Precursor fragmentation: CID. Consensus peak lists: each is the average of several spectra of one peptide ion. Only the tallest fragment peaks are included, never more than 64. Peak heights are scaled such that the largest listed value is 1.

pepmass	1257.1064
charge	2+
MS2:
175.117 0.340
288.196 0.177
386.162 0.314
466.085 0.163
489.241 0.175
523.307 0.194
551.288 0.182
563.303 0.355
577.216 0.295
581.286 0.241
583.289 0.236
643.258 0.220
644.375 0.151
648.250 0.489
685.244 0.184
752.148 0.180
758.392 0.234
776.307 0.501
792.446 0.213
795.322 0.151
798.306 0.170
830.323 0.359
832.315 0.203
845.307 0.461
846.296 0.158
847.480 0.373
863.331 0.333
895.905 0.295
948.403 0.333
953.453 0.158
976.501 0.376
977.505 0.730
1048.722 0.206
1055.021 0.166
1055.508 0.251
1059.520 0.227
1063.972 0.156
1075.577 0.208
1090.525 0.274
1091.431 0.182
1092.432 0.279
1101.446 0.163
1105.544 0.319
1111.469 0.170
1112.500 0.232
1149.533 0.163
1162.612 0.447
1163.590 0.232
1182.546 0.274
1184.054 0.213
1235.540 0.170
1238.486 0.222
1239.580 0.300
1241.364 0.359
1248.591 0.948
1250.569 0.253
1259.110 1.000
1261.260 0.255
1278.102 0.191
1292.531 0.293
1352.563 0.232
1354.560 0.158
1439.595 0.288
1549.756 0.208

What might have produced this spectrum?
AFDAQDQSGGGGFISVEGFQQVLR - confident

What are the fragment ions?
175.117 y1+; 288.196 y2+; 847.480 y7+; 976.501 y8+; 1075.577 y9+; 1162.612 y10+; 1055.021 y20++; 1090.525 y21++; 648.250 b6+; 776.307 b7+; 863.331 b8+; 1091.431 b12+; 1238.486 b13+; 845.307 b8-H2O+; 846.296 b8-NH3+; 1248.591 parent-NH3++; 1055.508 y20++ iso1

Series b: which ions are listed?
b6, b7, b8, b12 and b13.

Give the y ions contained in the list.
y1, y2, y7, y8, y9, y10, y20 and y21.